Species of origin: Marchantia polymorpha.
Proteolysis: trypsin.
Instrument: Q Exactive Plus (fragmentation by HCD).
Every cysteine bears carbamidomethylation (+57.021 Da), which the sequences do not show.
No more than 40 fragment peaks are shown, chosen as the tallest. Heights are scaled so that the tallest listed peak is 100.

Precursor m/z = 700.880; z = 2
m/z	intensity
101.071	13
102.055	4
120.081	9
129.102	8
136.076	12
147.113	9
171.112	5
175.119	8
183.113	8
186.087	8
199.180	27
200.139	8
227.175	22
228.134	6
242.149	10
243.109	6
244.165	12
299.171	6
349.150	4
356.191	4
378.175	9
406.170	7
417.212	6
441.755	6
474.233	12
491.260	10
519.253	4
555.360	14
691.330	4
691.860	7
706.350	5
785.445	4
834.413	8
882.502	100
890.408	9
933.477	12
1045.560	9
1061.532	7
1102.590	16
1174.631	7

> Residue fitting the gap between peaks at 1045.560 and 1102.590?
The step is 57.030; glycine (G) has residue mass 57.021 and matches it.

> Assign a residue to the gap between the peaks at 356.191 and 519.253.
The gap equals 163.062 and corresponds to tyrosine (Y), which has a residue mass of 163.063.

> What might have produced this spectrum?
* IGQGYPTEPIGLR | 99%

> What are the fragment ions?
- y8+, 882.502
- y10+, 1102.590
- y5+, 555.360
- Imm-Q, 101.071
- Imm-Y, 136.076
- a5+, 491.260
- y9+, 1045.560
- y1+, 175.119
- int. GQ, 186.087
- int. GQGY, 406.170
- y8++, 441.755
- b3+, 299.171
- int. GQG, 243.109
- b2+, 171.112
- int. QGY, 349.150
- y7+, 785.445
- b4+, 356.191
- b5+, 519.253
- Imm-E, 102.055

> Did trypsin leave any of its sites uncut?
Count: 0.